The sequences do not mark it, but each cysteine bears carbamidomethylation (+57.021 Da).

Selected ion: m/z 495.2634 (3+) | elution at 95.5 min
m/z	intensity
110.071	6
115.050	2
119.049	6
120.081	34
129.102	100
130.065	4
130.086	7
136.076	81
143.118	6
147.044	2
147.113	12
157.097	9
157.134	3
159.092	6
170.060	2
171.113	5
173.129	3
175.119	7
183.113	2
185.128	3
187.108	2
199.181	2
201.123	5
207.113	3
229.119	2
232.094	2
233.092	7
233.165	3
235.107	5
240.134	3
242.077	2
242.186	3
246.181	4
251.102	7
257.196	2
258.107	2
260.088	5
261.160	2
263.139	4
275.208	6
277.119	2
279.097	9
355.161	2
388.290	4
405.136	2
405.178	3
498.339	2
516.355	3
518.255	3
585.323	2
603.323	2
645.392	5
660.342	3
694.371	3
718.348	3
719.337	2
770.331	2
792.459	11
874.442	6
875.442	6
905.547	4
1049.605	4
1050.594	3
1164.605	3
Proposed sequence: GVYDGSLFEQLKK
Reliability: almost certain
PTMs: none
Precursor error: -2.3 ppm
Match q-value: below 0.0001
Protein: Peroxygenase 5 (LOC100799842, C6TFE2)
Location: 184-196
Taxon: Glycine max
Precursor neutral mass: 1482.768 Da
Residues the ladder does not order: G1-V2, Y3-D4, G5-S6
Annotation: [(147.113, "y1"), (275.208, "y2"), (388.290, "y3"), (516.355, "y4"), (645.392, "y5"), (792.459, "y6"), (905.547, "y7"), (1049.605, "y9"), (157.097, "b2"), (130.086, "y1-NH3"), (257.196, "y2-H2O"), (498.339, "y4-H2O"), (660.342, "b12-H2O++"), (129.102, "a2"), (173.129, "int. SL-CO"), (183.113, "int. SL-H2O"), (201.123, "int. SL"), (233.165, "int. LF-CO"), (242.077, "int. DGS-H2O"), (242.186, "int. LK"), (251.102, "int. YD-CO"), (258.107, "int. EQ"), (260.088, "int. DGS"), (261.160, "int. LF"), (263.139, "int. VY"), (277.119, "int. FE"), (279.097, "int. YD"), (405.178, "int. FEQ"), (120.081, "imm F"), (136.076, "imm Y")]

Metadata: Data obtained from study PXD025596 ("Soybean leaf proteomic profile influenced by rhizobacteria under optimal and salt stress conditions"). Sample: Glycine max. The sample: material: leaf; setting: growth chamber, vermiculite; time: 28 days after planting. Proteins were cut into peptides with trypsin. The spectra were recorded on Q Exactive HF.